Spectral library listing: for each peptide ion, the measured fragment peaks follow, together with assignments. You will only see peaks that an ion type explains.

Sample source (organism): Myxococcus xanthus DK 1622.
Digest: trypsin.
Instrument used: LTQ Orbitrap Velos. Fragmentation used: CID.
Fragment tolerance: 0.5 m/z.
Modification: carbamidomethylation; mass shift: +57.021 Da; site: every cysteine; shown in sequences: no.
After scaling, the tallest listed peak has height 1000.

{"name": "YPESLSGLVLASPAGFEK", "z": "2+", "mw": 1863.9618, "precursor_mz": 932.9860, "msms": [[480.27, 139, "y4+"], [572.42, 87, "b5-H2O+"], [590.50, 103, "b5+"], [648.42, 562, "y6+"], [735.45, 667, "y7+"], [736.45, 309, "y7+ isotope"], [806.44, 627, "y8+"], [807.49, 221, "y8+ isotope"], [829.51, 109, "b8-H2O+"], [847.56, 198, "b8+"], [919.59, 1000, "y9+"], [920.64, 592, "y9+ isotope"], [1018.67, 509, "y10+"], [1019.82, 260, "y10+ isotope"], [1059.63, 205, "b10+"], [1060.74, 107, "b10+ isotope"], [1130.73, 243, "b11+"], [1131.69, 296, "y11+"], [1132.58, 111, "y11+ isotope"], [1188.85, 251, "y12+"], [1217.87, 137, "b12+"], [1275.83, 420, "y13+"], [1276.97, 319, "y13+ isotope"]]}
Probability: 99%

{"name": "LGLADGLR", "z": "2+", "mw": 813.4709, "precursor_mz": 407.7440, "msms": [[171.14, 201, "b2+"], [175.27, 90, "y1+"], [284.18, 315, "b3+"], [288.21, 99, "y2+"], [322.86, 432, "y6++"], [345.25, 331, "y3+"], [355.21, 259, "b4+"], [398.74, 261, "prec-H2O++"], [460.30, 537, "y4+"], [461.34, 103, "y4+ isotope"], [470.28, 196, "b5+"], [531.30, 1000, "y5+"], [532.32, 258, "y5+ isotope"], [644.46, 442, "y6+"], [645.46, 158, "y6+ isotope"], [701.46, 381, "y7+"], [702.46, 177, "y7+ isotope"]]}
Probability: 90%
Alternatives: LGIADGLR - 10%

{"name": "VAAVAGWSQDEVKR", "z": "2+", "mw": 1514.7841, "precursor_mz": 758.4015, "msms": [[242.08, 104, "b3+"], [313.15, 268, "a4+"], [341.31, 74, "b4+"], [402.21, 100, "y3+"], [531.32, 222, "y4+"], [532.45, 92, "y4+ isotope"], [588.44, 357, "y10++"], [629.31, 109, "y5-NH3+"], [637.81, 176, "y11++"], [646.32, 92, "y5+"], [655.42, 106, "b7+"], [673.35, 212, "y12++"], [749.25, 109, "prec-H2O++"], [774.38, 146, "y6+"], [861.45, 757, "y7+"], [862.44, 238, "y7+ isotope"], [1047.52, 338, "y8+"], [1048.55, 161, "y8+ isotope"], [1087.66, 75, "y9-NH3+"], [1104.56, 1000, "y9+"], [1175.58, 789, "y10+"], [1176.56, 530, "y10+ isotope"]]}
Probability: 99%